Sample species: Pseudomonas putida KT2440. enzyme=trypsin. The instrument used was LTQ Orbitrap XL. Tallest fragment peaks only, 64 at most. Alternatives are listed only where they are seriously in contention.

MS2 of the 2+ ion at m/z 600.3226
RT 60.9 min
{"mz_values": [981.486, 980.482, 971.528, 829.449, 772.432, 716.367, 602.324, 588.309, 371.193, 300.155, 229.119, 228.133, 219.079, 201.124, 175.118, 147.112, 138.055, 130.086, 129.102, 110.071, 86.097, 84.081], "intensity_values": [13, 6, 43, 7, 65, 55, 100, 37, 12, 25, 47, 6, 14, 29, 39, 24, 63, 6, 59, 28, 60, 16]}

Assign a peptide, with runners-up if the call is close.
VQ(deam)AAIQGEQVR
Match confidence: 0.98

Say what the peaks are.
y1 (175.118), y5 (588.309), y6 (716.367), y7 (829.449), y9 (971.528), b2 (229.119), b3 (300.155), b4 (371.193), a2 (201.124), int QV (228.133), L/I immonium (86.097)

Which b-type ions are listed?
b2, b3 and b4.